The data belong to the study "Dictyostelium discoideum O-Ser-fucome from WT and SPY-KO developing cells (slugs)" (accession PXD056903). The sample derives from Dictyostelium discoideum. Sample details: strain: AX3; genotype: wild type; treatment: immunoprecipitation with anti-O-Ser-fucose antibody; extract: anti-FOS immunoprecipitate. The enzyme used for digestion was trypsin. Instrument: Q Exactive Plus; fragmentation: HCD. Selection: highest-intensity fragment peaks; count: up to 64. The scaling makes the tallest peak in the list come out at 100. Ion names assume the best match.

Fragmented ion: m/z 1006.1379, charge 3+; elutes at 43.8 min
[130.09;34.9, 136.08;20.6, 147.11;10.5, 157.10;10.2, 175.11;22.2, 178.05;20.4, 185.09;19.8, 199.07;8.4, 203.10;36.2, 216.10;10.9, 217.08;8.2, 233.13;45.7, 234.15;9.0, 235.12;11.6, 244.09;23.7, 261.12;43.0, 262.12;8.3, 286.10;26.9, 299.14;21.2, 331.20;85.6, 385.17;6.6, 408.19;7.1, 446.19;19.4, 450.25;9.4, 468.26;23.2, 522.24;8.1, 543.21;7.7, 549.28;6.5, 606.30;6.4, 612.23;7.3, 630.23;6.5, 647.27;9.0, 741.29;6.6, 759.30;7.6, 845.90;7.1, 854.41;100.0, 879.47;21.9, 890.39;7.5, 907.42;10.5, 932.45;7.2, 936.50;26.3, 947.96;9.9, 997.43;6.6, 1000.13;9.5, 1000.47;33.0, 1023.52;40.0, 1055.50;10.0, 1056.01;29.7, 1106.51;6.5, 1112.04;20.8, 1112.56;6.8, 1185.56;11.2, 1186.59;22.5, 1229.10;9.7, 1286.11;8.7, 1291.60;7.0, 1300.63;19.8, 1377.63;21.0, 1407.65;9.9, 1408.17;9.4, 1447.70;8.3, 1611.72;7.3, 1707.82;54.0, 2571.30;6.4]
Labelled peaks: 854.41 (y15++), 331.20 (y3), 1707.82 (y15), 233.13 (int(PY-CO)), 261.12 (int(PY)), 1023.52 (y10), 203.10 (b2), 130.09 (y1-NH3), 1000.47 (prec-NH3+++), 936.50 (y9), 244.09 (int(NE)), 468.26 (y4), 1186.59 (y11), 175.11 (a2), 879.47 (y8), 299.14 (b3-H2O), 1112.04 (y20++), 136.08 (immonium Y), 185.09 (b2-H2O), 1300.63 (y12), 446.19 (b4), 235.12 (int(HP)), 1185.56 (y21++), 216.10 (int(TN)), 907.42 (b8), 147.11 (y1), 157.10 (y3-H2O++), 1055.50 (y19++), 1407.65 (y25++), 1229.10 (y22++), 1000.13 (prec-H2O+++), 450.25 (y4-H2O), 234.15 (y2), 647.27 (b6), 1286.11 (y23++), 199.07 (int(SE-H2O)), 262.12 (int(FN)), 1447.70 (y13), 217.08 (int(SE)), 522.24 (int(PYFN)), 543.21 (b5-NH3), 890.39 (b8-NH3), 408.19 (int(PYF)), 845.90 (y15-NH3++), 1291.60 (b12-H2O), 630.23 (b6-NH3), 549.28 (int(PSNIH))
Leading candidate: TTNENSFLSESVPYFNYSGPSNIHPSK
Chance of being right: 99%
Runners-up: none in contention
Molecular formula: C134H194N34O46
Monoisotopic mass: 3015.3886 Da
Bond coverage: 17 of 26
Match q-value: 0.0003
Protein: Uncharacterized protein (DDB_G0267828, Q55G46)
Position in protein: 294-320
Organism: Dictyostelium discoideum
Residues the ladder does not order: N3-E4, S9-V12, P13-Y14, P20-I23